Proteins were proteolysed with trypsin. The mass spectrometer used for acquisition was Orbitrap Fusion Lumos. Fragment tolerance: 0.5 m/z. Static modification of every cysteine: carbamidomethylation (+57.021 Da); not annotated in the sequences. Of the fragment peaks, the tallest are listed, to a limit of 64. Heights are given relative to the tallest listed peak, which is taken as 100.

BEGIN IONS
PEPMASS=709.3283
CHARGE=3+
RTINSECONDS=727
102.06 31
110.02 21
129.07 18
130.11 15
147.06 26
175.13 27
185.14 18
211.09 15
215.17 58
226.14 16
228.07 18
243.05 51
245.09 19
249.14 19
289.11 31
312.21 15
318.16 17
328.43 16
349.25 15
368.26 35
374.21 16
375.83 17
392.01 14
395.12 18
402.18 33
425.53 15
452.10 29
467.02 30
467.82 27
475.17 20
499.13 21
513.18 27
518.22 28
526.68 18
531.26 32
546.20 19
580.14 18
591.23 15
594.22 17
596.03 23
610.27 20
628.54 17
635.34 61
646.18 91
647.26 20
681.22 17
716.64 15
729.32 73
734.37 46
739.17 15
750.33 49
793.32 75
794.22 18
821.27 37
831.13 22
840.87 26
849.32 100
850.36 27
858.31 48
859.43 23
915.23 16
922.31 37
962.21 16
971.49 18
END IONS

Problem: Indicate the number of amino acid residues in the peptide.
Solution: 18 residues long.

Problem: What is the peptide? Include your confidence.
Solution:
- DPAVHDDVLELEM[+15.9949]DELNR, 0.99

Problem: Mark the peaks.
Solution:
mz,ion
175.13,y1
289.11,y2
402.18,y3
531.26,y4
646.18,y5
793.32,y6
922.31,y7
518.22,y8 2+
635.34,b6
318.16,b6 2+
750.33,b7
375.83,b7 2+
849.32,b8
546.20,b10 2+
185.14,a2
110.02,immonium H
647.26,y5 iso1
794.22,y6 iso1
850.36,b8 iso1

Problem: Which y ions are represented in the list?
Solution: y1, y2, y3, y4, y5, y6, y7 and y8.

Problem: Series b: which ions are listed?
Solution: b6, b7, b8 and b10.

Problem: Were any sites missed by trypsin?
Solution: No, none.

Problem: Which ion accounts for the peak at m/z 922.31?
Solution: The ion observed at m/z 922.31 is y7. It represents the last 7 residues (EMDELNR), charge 1+.